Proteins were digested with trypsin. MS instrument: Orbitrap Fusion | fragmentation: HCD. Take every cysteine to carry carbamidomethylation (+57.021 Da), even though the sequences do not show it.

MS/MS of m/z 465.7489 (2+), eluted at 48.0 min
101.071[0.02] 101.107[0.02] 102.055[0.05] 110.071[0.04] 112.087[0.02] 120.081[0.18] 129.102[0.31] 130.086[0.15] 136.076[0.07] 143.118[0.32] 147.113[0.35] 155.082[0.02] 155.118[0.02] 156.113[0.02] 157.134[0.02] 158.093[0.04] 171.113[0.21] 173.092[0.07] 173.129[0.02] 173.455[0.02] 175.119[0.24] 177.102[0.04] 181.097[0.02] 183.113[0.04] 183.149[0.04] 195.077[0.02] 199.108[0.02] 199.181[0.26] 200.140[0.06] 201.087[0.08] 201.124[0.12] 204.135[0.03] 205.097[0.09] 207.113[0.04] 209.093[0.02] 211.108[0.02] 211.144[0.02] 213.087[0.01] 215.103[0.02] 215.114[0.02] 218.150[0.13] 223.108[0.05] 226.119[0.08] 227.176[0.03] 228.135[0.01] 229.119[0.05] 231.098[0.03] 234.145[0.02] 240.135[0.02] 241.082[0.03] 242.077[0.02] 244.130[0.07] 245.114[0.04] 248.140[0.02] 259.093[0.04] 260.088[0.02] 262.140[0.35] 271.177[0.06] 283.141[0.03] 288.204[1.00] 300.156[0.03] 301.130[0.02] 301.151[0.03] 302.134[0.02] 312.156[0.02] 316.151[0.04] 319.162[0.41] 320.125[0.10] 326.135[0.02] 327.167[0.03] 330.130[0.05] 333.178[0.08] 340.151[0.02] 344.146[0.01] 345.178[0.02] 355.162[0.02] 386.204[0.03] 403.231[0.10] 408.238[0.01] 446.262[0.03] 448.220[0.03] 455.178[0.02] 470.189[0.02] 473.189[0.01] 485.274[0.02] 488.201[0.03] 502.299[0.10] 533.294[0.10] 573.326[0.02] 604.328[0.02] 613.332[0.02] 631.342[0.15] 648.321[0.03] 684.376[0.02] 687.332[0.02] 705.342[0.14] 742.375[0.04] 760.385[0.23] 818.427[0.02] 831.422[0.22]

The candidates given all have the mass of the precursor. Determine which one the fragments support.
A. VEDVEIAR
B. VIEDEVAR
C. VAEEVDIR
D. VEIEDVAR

Option C, VAEEVDIR.

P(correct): 99%
Explained peaks: 175.12: y1 | 288.20: y2 | 403.23: y3 | 502.30: y4 | 631.34: y5 | 760.39: y6 | 831.42: y7 | 171.11: b2 | 300.16: b3 | 158.09: y1-NH3 | 271.18: y2-NH3 | 386.20: y3-NH3 | 485.27: y4-NH3 | 613.33: y5-H2O | 742.38: y6-H2O | 143.12: a2 | 326.14: int EVD-H2O | 330.13: int AEE | 344.15: int EVD | 473.19: int EEVD | 102.06: E immonium | 112.09: R-NH3 immonium